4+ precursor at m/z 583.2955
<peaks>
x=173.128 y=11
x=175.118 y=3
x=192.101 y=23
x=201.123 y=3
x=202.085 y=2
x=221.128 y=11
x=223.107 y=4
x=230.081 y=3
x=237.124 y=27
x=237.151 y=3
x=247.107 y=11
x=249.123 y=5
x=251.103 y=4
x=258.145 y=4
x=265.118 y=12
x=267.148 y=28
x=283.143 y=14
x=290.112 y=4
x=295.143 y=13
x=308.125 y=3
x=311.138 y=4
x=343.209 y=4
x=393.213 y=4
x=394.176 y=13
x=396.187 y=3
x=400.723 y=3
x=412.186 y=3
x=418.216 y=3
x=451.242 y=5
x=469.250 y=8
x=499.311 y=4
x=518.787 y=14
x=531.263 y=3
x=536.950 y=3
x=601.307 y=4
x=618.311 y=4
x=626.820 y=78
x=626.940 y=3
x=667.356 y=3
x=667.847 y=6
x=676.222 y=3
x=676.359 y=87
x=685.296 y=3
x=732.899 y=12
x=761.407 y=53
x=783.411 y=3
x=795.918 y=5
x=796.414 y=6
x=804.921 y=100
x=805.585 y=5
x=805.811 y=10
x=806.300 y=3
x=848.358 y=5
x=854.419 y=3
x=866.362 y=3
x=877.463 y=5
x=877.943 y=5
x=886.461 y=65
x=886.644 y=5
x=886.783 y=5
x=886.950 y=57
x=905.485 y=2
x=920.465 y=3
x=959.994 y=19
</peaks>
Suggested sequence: YTFFYSGIVSEVHATERPAR, 99%
PTMs: none
Formula: C107H156N28O31
Calculated mass: 2329.1491 Da
Precursor mass error: +1.6 ppm
Cleavages seen: 14 of 19
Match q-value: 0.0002
Protein: Cardiomyopathy-associated protein 5 (Cmya5, Q70KF4)
Position in protein: 3659-3678
Measured neutral mass: 2329.153 Da
Order not shown by the fragments: Y1-T2, S10-E11, A14-E16, P18-A19
Fragment assignments: 175.118 y1+, 221.128 internal TF-CO, 223.107 internal YS-CO, 237.124 a2+, 247.107 b2-H2O+, 249.123 internal TF, 251.103 internal YS, 258.145 internal SGI, 265.118 b2+, 267.148 internal FF-CO, 283.143 internal FY-CO, 290.112 internal YSG-H2O, 295.143 internal FF, 308.125 internal YSG, 311.138 internal FY, 343.209 y3+, 394.176 b3-H2O+, 400.723 y7++, 412.186 b3+, 418.216 y11+++, 451.242 y12+++, 469.250 y8++, 499.311 y4+, 518.787 y9++, 536.950 y15+++, 618.311 y11-NH3++, 626.820 y11++, 667.356 y12-H2O++, 667.847 y12-NH3++, 676.359 y12++, 732.899 y13++, 761.407 y14++, 783.411 y7-NH3+, 795.918 y15-H2O++, 796.414 y15-NH3++, 804.921 y15++, 848.358 b7-H2O+, 866.362 b7+, 877.463 y16-H2O++, 877.943 y16-NH3++, 886.461 y16++, 920.465 y8-NH3+, 959.994 y17++

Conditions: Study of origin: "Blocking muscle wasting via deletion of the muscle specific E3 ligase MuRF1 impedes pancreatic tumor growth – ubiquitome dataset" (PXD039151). Sampled organism(s): Mus musculus. Experimental condition: material: tibialis anterior muscle (pooled); extract: diGly (K-ε-GG) ubiquitin remnant peptide enrichment. Protein digestion was performed with trypsin. Instrument: Orbitrap Fusion Lumos, HCD.